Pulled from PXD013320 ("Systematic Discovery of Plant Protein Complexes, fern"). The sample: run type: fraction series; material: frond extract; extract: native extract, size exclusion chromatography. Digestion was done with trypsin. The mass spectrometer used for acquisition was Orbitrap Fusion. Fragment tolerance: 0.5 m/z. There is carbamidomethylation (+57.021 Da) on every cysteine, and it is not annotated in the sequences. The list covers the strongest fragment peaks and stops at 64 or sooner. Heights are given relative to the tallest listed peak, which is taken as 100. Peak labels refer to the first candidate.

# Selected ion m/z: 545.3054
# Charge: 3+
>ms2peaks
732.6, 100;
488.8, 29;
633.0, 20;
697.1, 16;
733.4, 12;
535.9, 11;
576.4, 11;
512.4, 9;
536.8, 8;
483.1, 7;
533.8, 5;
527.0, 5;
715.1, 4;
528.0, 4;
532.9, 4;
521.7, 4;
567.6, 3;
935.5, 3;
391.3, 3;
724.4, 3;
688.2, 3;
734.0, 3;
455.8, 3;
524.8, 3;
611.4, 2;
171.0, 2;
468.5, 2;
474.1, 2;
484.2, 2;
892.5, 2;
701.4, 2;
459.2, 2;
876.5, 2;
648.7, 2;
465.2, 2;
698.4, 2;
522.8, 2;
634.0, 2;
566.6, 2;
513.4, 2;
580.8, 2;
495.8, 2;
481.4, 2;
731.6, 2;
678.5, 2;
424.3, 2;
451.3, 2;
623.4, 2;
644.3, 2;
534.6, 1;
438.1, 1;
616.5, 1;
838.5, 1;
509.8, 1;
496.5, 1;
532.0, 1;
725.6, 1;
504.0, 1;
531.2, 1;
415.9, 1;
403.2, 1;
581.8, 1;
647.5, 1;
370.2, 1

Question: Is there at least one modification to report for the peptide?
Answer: No modification to report.

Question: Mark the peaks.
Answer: 732.6 = y13 2+, 488.8 = y13 3+, 633.0 = y11 2+, 697.1 = y12 2+, 576.4 = y10 2+, 512.4 = y9 2+, 391.3 = y7 2+, 724.4 = b7, 455.8 = y8 2+, 611.4 = b6, 171.0 = b2, 474.1 = y4, 892.5 = y8-H2O, 725.6 = b7 iso1

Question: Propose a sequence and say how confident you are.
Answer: AVAQLQLEHGLAVER
Match confidence: very high, 99%

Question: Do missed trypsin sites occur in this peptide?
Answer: Count: 0.

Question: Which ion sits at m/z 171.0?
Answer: The peak at m/z 171.0 comes from b2, that is, the first 2 residues (AV), charge 1+.